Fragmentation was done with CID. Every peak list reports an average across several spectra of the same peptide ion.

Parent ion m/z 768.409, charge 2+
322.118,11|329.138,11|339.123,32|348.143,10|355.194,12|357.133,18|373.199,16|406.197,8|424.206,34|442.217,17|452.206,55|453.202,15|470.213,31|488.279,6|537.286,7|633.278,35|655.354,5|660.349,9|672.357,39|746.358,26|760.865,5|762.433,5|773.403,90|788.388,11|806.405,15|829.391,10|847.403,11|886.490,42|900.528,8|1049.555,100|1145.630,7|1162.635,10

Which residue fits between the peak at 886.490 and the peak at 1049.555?
The interval measures 163.065 and matches tyrosine (Y), residue mass 163.063.

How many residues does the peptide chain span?
Number of residues: 13.

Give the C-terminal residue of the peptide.
Lysine (K)

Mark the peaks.
y3 at 373.199, y5 at 672.357, y6 at 773.403, y7 at 886.490, y8 at 1049.555, y9 at 1162.635, y3-H2O at 355.194, y9-NH3 at 1145.630, b4-NH3 at 357.133, b5-NH3 at 470.213, b6-NH3 at 633.278, b7-NH3 at 746.358, b8-NH3 at 847.403

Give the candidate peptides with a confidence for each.
1) QGTSIYLTWLEPK [99%]

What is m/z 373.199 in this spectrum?
The peak at m/z 373.199 comes from y3, that is, the last 3 residues (EPK), charge 1+.

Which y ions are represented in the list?
y3, y5, y6, y7, y8 and y9.

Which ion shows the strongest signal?
The peak at m/z 1049.555 belongs to y8, i.e. the last 8 residues (YLTWLEPK), charge 1+.